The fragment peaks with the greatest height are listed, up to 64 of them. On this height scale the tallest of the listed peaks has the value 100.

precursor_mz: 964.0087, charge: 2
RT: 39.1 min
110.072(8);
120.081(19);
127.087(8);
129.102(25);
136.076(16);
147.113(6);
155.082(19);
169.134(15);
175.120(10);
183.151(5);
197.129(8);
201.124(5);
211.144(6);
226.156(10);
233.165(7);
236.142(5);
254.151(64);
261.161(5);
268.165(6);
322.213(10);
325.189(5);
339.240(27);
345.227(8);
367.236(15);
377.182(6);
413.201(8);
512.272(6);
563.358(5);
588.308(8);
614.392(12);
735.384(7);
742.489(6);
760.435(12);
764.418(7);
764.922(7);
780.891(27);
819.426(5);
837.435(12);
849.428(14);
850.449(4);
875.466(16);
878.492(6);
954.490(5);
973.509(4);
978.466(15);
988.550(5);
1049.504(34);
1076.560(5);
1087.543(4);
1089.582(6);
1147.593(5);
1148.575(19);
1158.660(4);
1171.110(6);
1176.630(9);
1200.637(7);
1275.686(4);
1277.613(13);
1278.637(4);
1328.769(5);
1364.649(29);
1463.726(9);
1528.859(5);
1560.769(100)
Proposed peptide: GPVLPVSEVAENFGADVAR (99%)
PTMs: none
Monoisotopic mass: 1925.9847 Da
Bonds covered: 14 of 18
Precursor neutral mass: 1926.003 Da
Identified fragments: 120.081 is Imm-F, 127.087 is a2, 155.082 is b2, 169.134 is int. PV-CO, 175.120 is y1, 183.151 is int. LP-CO, 197.129 is int. PV, 211.144 is int. LP, 226.156 is a3, 236.142 is b3-H2O, 254.151 is b3, 339.240 is a4, 345.227 is y3, 367.236 is b4, 512.272 is int. PVSEV, 563.358 is b6, 588.308 is y6, 735.384 is y7, 780.891 is y15++, 837.435 is y16++, 849.428 is y8, 878.492 is b9, 978.466 is y9, 1049.504 is y10, 1148.575 is y11, 1277.613 is y12, 1364.649 is y13, 1463.726 is y14, 1560.769 is y15

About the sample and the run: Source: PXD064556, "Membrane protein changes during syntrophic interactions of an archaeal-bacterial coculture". Species in the dataset: Nitratidesulfovibrio vulgaris str. Hildenborough and Methanococcus maripaludis S2. The enzyme used for digestion was trypsin. Acquisition: HCD on Orbitrap Exploris 480.